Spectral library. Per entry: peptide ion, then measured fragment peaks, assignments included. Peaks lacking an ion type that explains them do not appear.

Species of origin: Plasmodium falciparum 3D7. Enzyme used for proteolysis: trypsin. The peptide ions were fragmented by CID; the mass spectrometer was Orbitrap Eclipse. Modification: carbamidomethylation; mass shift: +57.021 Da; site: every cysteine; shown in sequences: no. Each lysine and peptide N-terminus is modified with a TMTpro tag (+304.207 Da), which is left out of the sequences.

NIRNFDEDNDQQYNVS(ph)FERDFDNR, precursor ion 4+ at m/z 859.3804
272.135	20	y2-NH3
289.162	91	y2
411.697	6	y6++
419.257	6	b1
532.795	69	b6++
534.229	5	y4-NH3
549.751	8	y8++
551.257	28	y4
597.317	10	b7++
633.797	8	y10-H3PO4++
654.829	80	b8++
666.284	7	y5
690.817	6	y11-H3PO4++
711.849	5	b9++
760.855	9	b10-NH3++
769.364	93	b10++
897.423	30	b12++
900.409	32	y14-H3PO4++
940.891	9	y14-NH3++
1014.945	32	y16-H3PO4++
1015.445	47	y16-H3PO4++ iso1
1035.977	12	b14++
1036.478	17	b14++ iso1
1049.455	30	b22+++
1049.788	100	b22+++ iso1
1063.940	8	y16++
1064.445	13	y16++ iso1
1085.509	5	b15++
1120.018	12	b16-H3PO4++
1120.522	19	b16-H3PO4++ iso1
1136.978	18	y18-H3PO4++
1137.479	47	y18-H3PO4++ iso1
How sure: confident, 99%